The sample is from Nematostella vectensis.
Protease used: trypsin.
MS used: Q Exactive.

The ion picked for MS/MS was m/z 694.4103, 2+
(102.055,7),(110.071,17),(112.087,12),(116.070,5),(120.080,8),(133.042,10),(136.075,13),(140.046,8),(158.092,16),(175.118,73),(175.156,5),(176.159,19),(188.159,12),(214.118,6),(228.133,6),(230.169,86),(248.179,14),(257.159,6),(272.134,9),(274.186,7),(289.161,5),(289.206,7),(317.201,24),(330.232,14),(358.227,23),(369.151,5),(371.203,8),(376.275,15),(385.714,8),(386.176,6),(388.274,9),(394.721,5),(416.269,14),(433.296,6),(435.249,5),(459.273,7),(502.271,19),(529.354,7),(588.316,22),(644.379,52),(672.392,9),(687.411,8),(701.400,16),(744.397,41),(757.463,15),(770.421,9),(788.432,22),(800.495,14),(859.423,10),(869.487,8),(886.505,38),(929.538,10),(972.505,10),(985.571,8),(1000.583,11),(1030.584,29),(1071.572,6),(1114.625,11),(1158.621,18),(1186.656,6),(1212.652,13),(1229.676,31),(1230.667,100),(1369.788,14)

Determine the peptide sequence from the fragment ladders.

Neutral mass 1386.806 Da (precursor m/z 694.4103, 2+).

y-ion series, C-terminus onward, starting at 19.018 (water plus a proton):
y1 175.118: +156.100 = R
y2 274.186: +99.068 = V
y? 687.411: +413.225 = an unassigned stretch
y? 800.495: +113.084 = L/I
y? 929.538: +129.043 = E
y? 1030.584: +101.046 = T
From the final y ion to the whole peptide (MH+): 357.23 = Q with the terminal +229.16

b ladder, read from the N-terminal end, beginning with a proton (1.007):
b1 358.227: +357.220 = Q with the terminal +229.16
b2 459.273: +101.046 = T
b3 588.316: +129.043 = E
b4 701.400: +113.084 = L/I
b5 788.432: +87.032 = S
b7 1000.583: +212.151 = a gap, perhaps L/I + V
b8 1114.625: +114.042 = N
Interval from the last b ion to the full peptide (MH+ less H2O): 255.18 = a gap, perhaps R + V

Result: [+229.1629]-QTELS{212.151}NVR, incomplete where a mass is shown. L stands for leucine or isoleucine, which have the same mass.

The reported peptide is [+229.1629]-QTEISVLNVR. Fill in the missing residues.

212.151 = VL (calculated 212.152)
Calculated mass 1386.803 Da; observed 1386.806 Da.

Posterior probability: 99%
Peak labels: imm. E at 102.06, imm. R-NH3 at 112.09, y1-NH3+ at 158.09, y1+ at 175.12, whole tag at 230.17, y2-NH3+ at 257.16, y2+ at 274.19, a1+ at 330.23, b1+ at 358.23, y3-NH3+ at 371.20, b2+ at 459.27, b3+ at 588.32, y6+ at 687.41, b4+ at 701.40, b5-H2O+ at 770.42, b5+ at 788.43, y7+ at 800.50, b6-H2O+ at 869.49, y8+ at 929.54, b7+ at 1000.58, y9+ at 1030.58, b8+ at 1114.63